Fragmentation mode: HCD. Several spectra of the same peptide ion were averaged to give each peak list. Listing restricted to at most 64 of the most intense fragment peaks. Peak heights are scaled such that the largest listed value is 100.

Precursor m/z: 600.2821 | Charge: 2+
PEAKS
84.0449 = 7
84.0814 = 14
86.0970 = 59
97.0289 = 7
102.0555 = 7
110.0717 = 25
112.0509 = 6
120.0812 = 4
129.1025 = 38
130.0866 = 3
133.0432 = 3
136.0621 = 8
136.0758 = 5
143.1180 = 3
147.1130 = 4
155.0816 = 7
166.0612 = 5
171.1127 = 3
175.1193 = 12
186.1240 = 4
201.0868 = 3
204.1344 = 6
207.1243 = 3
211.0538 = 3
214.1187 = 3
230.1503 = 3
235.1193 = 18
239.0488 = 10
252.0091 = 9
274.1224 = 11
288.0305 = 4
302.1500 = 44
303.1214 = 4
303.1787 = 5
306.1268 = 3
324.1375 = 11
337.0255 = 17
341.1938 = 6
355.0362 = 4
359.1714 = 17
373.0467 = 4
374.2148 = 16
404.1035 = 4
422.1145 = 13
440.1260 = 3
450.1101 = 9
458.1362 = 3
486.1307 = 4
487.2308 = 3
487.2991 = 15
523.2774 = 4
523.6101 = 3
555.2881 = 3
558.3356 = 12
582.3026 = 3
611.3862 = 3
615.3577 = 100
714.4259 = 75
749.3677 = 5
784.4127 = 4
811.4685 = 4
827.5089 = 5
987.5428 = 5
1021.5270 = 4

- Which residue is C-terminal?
  K = lysine.

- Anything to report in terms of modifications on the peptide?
  Yes. To be listed: phosphorylation on T3.

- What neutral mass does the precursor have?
  1198.550 Da. Working: subtract the proton mass 1.00728 from the m/z, then multiply by 2.

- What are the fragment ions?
  y_1 147.1130
y_2 204.1344
y_3 341.1938
y_5 555.2881
y_7 749.3677
y_1-17 130.0866
y_2-18 186.1240
a_2 129.1025
immonium K-17 84.0814
immonium L/I 86.0970
immonium H 110.0717

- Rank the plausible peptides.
  VGT[Phospho]IGHVDHGK (high, 99%)

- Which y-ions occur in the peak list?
  y1, y2, y3, y5 and y7.

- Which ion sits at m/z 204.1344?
  m/z 204.1344 is due to y_2, that is, the last 2 residues (GK), charge 1+.

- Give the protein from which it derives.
  Elongation factor Tu 2 (tufB, P0CE48), residues 15 to 25 (not unique: other genes encoding it, 1).